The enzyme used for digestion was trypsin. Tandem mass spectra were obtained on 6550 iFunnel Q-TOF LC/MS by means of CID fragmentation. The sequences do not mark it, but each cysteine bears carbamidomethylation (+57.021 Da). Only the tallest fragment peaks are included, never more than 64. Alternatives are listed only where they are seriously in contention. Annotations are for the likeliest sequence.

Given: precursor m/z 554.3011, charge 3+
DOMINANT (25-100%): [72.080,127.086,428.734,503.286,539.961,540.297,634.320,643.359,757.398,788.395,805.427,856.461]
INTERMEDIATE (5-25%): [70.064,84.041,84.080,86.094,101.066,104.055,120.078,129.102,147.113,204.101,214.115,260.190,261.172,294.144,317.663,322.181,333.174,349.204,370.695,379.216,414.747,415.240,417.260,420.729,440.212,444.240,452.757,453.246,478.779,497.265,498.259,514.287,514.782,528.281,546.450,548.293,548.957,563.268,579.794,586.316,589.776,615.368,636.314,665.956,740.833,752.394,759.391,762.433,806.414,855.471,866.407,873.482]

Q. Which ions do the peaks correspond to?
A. 147.113 y1 +K, 503.286 y4 +DQI, 634.320 y5 +M, 317.663 y5++, 805.427 y6 +K(+43.01), 452.757 y7++ +V, 453.246 y11+++, 417.260 b3 +FRL, 643.359 b5 +PE, 322.181 b5++, 757.398 b6 +N, 856.461 b7 +V, 428.734 b7++, 514.287 b8++ +K(+43.01), 129.102 y1-H2O, 788.395 y6-NH3, 444.240 y7-NH3++, 370.695 b6-NH3++, 548.293 precursor-H2O+++, 440.212 internal PENV, 70.064 Imm-P, 72.080 Imm-V, 84.080 Imm-K-NH3, 86.094 Imm-L/I, 104.055 Imm-M, 120.078 Imm-F

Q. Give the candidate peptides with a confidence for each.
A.
* FRLPENVK(+43.01)MDQIK (90%)